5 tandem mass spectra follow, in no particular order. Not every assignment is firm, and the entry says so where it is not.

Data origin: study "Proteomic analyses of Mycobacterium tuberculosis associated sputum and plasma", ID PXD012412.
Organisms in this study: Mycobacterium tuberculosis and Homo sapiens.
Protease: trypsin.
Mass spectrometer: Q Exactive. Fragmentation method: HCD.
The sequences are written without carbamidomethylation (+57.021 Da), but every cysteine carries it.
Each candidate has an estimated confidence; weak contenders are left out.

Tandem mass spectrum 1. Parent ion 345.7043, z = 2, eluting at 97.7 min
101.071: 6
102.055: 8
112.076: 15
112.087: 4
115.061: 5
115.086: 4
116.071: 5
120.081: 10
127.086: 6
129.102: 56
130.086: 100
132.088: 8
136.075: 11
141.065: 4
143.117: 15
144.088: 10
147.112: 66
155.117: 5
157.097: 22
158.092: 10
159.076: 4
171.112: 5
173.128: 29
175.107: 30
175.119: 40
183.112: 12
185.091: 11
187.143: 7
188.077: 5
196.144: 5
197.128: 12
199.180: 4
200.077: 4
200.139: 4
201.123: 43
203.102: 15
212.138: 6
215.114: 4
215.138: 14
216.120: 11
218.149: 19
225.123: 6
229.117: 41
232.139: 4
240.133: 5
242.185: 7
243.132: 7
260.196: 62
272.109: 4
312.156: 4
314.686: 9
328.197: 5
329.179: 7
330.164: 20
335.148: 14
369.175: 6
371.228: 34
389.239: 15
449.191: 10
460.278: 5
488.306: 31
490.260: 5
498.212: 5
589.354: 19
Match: not identified

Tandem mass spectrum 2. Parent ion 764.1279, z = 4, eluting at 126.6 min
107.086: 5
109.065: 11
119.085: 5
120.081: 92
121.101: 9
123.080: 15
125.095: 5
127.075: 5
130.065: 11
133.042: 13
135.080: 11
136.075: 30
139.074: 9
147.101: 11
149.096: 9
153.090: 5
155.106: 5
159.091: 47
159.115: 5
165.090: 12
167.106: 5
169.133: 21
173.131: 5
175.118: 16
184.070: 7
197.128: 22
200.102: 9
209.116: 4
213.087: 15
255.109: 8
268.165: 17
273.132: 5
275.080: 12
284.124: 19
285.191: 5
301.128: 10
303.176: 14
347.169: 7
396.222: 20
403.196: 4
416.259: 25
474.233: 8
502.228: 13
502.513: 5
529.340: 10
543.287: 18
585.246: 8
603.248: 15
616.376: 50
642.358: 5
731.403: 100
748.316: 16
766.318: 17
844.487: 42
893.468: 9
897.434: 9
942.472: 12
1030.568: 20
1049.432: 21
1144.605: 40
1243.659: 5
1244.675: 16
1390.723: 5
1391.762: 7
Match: GGCASGLYPDAFAPVAQFVNWIDSIIQR at M+1 99%
Formula: C139H206N36O40S
Residues the ladder does not order: G1-C3, A4-L7, P9-A11, F12-Q17
Interpreted peaks: 731.403 (y6) | 120.081 (immonium F) | 616.376 (y5) | 159.091 (immonium W) | 844.487 (y7) | 1144.605 (y9) | 136.075 (immonium Y) | 416.259 (y3) | 197.128 (int(PV)) | 1049.432 (b11) | 169.133 (int(PV-CO)) | 1030.568 (y8) | 396.222 (int(PVAQ)) | 284.124 (int(PDA)) | 543.287 (int(PVAQF)) | 268.165 (int(APV)) | 766.318 (b8) | 748.316 (b8-H2O) | 175.118 (y1) | 603.248 (b7) | 213.087 (int(PD)) | 303.176 (y2) | 133.042 (immonium C(cam)) | 502.228 (int(WIDS)) | 275.080 (b3) | 301.128 (int(NW)) | 529.340 (y4) | 200.102 (int(AQ)) | 585.246 (b7-H2O) | 347.169 (int(AQF)) | 273.132 (int(NW-CO)) | 642.358 (int(PVAQFV)) | 1390.723 (y11) | 1243.659 (y10)

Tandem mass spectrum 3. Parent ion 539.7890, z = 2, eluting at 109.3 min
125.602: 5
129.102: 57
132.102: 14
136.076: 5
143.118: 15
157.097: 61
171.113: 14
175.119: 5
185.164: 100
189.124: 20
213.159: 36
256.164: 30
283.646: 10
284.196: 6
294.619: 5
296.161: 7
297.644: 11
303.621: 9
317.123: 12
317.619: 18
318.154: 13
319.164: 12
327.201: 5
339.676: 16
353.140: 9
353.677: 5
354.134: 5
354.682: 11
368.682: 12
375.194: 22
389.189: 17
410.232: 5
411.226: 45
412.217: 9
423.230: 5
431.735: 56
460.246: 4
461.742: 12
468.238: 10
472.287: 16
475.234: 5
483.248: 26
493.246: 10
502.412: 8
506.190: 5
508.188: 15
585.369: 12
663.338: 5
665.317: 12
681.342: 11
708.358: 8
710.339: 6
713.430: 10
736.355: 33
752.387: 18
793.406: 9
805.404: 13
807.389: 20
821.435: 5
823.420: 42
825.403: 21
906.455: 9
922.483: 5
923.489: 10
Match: no reliable match

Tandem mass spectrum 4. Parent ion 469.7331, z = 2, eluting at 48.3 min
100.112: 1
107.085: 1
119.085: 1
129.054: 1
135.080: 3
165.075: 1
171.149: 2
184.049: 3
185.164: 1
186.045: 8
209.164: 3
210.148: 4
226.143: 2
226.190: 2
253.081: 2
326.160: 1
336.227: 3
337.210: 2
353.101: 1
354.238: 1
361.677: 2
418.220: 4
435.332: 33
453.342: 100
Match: IGLAEEIR, carrying a calcium ion in place of two protons (+37.947 Da) at an undetermined site 35%; else another sequence or form 65%
Interpreted peaks: no assignments

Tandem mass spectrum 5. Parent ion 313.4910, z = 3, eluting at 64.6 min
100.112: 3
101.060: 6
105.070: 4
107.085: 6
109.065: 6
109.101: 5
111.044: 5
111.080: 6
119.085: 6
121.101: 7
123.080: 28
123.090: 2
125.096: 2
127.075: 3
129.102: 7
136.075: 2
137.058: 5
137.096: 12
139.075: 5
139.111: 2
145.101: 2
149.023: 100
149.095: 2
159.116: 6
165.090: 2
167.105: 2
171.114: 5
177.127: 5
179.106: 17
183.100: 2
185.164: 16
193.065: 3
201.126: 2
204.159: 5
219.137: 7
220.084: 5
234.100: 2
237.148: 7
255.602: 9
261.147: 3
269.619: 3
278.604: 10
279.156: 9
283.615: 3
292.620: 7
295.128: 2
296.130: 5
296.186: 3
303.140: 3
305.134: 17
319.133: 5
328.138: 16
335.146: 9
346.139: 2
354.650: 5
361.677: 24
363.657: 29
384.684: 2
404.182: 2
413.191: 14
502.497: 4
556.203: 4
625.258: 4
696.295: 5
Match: IGLAEEIR plus a calcium ion in place of two protons (+37.947 Da), site not determined 25%; else another sequence or form 75%
Interpreted peaks: 328.138 (y5++) | 413.191 (y7++) | 292.620 (y4++) | 319.133 (y5-H2O++) | 171.114 (b2) | 283.615 (y4-H2O++) | 384.684 (y6++) | 404.182 (y7-H2O++)